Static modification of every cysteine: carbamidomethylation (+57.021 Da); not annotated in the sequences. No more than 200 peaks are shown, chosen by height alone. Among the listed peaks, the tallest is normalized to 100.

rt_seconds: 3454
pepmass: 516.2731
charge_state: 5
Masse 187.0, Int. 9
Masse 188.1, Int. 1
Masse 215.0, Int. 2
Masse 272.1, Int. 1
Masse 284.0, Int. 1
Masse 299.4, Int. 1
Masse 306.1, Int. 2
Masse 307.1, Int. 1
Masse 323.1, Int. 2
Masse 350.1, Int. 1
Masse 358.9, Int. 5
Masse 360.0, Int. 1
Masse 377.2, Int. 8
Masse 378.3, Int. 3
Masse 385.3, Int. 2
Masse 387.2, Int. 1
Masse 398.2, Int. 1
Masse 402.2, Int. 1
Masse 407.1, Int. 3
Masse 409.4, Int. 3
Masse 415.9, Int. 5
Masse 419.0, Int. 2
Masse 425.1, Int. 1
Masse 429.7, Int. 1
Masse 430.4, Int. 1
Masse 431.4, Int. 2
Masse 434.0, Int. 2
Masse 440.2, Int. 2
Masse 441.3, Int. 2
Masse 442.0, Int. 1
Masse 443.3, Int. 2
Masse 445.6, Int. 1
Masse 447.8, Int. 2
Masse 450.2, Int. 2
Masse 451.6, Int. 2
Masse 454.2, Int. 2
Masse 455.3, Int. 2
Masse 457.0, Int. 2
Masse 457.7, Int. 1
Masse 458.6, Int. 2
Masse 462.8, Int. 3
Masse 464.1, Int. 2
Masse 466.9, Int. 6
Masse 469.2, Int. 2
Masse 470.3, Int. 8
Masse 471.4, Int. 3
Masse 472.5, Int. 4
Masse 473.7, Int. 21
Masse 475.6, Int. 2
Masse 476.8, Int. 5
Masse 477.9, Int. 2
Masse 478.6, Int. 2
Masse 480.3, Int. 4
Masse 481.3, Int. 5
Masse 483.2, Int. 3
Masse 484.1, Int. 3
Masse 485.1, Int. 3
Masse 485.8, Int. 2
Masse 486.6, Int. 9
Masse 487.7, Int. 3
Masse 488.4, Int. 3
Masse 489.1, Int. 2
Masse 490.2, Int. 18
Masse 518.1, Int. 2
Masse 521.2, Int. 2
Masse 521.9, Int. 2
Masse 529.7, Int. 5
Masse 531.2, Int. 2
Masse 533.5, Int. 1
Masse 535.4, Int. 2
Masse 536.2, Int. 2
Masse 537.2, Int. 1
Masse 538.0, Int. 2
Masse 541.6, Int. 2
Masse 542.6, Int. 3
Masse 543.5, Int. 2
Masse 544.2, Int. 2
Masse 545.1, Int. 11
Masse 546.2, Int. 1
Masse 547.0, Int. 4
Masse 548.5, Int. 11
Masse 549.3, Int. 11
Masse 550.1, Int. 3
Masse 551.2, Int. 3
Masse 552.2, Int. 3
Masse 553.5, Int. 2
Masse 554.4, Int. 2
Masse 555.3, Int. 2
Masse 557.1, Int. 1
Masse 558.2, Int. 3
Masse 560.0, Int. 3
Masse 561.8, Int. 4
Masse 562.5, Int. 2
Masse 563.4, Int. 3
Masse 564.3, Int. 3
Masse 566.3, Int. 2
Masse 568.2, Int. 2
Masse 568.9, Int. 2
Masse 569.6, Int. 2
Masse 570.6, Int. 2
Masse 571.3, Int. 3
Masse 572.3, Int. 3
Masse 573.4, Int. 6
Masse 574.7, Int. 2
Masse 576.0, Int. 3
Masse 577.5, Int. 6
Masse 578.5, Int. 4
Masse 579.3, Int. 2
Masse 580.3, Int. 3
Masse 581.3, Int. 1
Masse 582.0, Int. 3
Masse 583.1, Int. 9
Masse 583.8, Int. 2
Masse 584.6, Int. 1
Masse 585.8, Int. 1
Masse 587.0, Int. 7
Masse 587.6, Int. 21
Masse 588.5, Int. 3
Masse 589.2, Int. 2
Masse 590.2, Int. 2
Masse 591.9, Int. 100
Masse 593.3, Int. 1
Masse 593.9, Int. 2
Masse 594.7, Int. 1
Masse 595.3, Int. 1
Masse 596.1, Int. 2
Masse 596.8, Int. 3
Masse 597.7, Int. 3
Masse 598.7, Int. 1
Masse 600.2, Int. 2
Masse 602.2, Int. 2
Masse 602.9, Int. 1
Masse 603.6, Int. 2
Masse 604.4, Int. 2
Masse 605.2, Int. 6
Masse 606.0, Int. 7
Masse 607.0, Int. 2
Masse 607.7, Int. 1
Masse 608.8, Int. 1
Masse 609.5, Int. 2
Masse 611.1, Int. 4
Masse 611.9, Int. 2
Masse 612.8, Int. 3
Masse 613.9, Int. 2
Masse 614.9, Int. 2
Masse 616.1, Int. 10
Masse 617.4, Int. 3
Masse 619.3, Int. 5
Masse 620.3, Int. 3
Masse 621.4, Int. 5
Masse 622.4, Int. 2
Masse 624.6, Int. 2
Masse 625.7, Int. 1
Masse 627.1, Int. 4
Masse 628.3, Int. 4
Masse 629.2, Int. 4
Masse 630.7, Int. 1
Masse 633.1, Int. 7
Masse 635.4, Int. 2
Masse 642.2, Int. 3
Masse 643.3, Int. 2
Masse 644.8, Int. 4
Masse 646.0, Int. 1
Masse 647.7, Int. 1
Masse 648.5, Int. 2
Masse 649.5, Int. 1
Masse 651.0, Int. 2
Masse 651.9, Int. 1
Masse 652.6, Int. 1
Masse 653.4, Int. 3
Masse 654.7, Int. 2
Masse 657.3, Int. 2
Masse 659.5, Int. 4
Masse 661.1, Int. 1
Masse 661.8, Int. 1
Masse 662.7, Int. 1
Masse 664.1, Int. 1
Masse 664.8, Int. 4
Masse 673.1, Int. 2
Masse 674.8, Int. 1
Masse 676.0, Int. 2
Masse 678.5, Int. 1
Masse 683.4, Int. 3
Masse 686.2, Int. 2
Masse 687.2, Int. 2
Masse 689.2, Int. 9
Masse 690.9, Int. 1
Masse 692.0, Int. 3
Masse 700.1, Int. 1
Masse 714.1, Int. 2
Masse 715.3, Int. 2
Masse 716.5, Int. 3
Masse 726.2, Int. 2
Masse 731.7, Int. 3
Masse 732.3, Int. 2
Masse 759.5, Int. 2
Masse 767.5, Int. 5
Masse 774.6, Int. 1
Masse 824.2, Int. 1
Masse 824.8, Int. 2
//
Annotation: 591.9 y_15-H2O+++, 689.2 y_17+++, 187.0 a_2, 377.2 y_3, 378.3 y_3 isotope
Rank 1: DVGLKNCIRAKISYENPNKAMR - 99%
Molecular formula: C109H185N35O33S2
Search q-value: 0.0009
Protein match: Probable glutamate--tRNA ligase, cytoplasmic (gus1, O13775)
Location: 340-361
Measured neutral mass: 2576.329 Da
Order taken from the database: D1-K5, N6-K19, A20-R22

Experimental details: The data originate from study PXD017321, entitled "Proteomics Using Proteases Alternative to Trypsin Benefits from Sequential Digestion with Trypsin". Species sampled: Schizosaccharomyces pombe OY26. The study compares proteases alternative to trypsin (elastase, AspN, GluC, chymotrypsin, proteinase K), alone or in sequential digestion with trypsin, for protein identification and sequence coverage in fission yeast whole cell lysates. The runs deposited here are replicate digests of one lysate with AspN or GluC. Digestion was done with Asp-N. Note that the data were acquired on LTQ Orbitrap Elite with CID fragmentation. Fragment tolerance: 0.5 m/z.